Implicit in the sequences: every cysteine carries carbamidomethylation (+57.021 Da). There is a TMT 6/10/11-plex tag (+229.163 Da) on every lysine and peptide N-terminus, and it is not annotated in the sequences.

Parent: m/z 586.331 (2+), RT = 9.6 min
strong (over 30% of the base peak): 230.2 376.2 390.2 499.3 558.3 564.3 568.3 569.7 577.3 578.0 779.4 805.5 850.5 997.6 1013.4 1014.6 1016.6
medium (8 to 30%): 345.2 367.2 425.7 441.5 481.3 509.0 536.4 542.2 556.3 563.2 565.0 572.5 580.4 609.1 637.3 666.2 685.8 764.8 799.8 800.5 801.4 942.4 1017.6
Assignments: 563.2 = y5; 805.5 = y7; 367.2 = b1; 481.3 = b2; 609.1 = b3; 666.2 = b4; 779.4 = b5; 390.2 = b5²⁺; 850.5 = b6; 425.7 = b6²⁺; 997.6 = b7; 499.3 = b7²⁺; 577.3 = prec-H2O²⁺
Peptide: HNQGLAFR (0.99)
Theoretical neutral mass: 1170.6461 Da; Intensity explained: 35%; Cleavages seen: 7 of 7; Measured neutral mass: 1170.647 Da; Stretches of unproven order: none

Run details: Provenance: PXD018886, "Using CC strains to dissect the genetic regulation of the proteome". Sample species: Mus musculus. Recorded for this sample: material: liver; strain: Collaborative Cross inbred strains (mixed); mixed: 10 Collaborative Cross mice of both sexes plus pooled reference channel. Digest: trypsin. Precursors were fragmented using CID; instrument: Orbitrap Fusion Lumos. Expect fragment mass errors of up to 0.5 m/z.